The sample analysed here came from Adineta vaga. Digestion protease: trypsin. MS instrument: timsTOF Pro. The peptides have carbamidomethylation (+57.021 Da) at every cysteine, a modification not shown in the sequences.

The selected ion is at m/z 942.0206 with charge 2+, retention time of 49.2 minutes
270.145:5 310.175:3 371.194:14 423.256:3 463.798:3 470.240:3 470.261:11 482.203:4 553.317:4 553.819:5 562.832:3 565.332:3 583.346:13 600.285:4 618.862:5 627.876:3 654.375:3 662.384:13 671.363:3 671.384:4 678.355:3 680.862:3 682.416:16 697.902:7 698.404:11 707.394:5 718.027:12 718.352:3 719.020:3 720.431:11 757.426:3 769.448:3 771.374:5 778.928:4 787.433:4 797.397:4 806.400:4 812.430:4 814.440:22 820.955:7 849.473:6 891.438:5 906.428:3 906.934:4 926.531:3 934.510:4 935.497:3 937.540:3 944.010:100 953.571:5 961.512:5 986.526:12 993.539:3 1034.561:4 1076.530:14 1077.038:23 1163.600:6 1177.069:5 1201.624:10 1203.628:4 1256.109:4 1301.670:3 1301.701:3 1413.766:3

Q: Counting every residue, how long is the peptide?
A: The peptide has 16 residues.

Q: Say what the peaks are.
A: 310.175 -> y2; 371.194 -> b3; 423.256 -> y3; 470.261 -> b4; 482.203 -> int(SQHE); 565.332 -> b5-H2O; 583.346 -> b5; 671.363 -> b12-H2O^2; 682.416 -> b6; 707.394 -> y12^2; 720.431 -> y6; 769.448 -> b7; 778.928 -> b14-NH3^2; 787.433 -> b14^2; 812.430 -> y14-NH3^2; 820.955 -> y14^2; 849.473 -> y7; 986.526 -> y8; 1034.561 -> b9; 1163.600 -> b10; 1201.624 -> y10; 1413.766 -> y12

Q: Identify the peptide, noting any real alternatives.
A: LEQVLVSQHEPVTLYK, probability 99%

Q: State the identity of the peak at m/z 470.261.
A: Identity of m/z 470.261: b4 - the first 4 residues (LEQV), charge 1+.

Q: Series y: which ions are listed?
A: y2, y3, y6, y7, y8, y10, y12 and y14.

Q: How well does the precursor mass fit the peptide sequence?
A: Error in ppm: +3.5 (calculated m/z 942.0173).